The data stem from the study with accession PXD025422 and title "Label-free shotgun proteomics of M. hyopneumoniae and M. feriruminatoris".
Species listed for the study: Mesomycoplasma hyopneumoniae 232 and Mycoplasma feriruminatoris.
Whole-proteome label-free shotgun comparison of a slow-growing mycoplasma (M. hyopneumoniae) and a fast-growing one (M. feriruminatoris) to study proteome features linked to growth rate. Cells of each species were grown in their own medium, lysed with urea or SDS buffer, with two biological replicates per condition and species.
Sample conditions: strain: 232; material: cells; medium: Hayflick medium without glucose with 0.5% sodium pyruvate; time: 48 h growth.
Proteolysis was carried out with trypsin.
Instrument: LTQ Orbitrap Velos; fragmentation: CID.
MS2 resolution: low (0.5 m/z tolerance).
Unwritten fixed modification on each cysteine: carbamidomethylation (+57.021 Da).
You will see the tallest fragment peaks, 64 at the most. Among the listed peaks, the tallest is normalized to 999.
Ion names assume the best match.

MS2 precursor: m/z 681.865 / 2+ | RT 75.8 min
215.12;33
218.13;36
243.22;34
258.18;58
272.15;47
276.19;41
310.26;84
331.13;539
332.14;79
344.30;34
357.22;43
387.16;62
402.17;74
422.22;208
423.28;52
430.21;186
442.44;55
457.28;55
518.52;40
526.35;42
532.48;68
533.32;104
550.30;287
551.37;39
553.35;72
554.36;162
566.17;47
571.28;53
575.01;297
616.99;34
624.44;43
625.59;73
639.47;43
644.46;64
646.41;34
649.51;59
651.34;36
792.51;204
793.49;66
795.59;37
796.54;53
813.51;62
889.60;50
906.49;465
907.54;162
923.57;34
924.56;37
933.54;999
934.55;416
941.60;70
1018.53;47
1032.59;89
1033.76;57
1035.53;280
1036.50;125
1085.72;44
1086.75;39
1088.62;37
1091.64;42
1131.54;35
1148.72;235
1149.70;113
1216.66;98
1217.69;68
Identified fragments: 422.22 y(3) +FQK, 550.30 y(4) +Q, 792.51 y(6) +LE, 906.49 y(7) +N, 1035.53 y(8) +E, 1148.72 y(9) +I, 575.01 y(9)^2, 215.12 b(2) +IT, 457.28 b(4) +IE, 571.28 b(5) +N, 813.51 b(7) +LE, 941.60 b(8) +Q, 1088.62 b(9) +F, 1216.66 b(10) +Q, 258.18 y(2)-17, 533.32 y(4)-17, 331.13 y(5)-18^2, 1018.53 y(8)-17, 1131.54 y(9)-17, 310.26 b(3)-18, 553.35 b(5)-18, 554.36 b(5)-17, 795.59 b(7)-18, 923.57 b(8)-18, 924.56 b(8)-17, 423.28 y(3)+i, 551.37 y(4)+i, 793.49 y(6)+i, 907.54 y(7)+i, 1036.50 y(8)+i, 1149.70 y(9)+i, 1217.69 b(10)+i
Matches:
* ITIENLEQFQK [secure]
Modifications: none
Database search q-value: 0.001
Precursor neutral mass: 1361.715 Da
Stretches of unproven order: I1-T2, L6-E7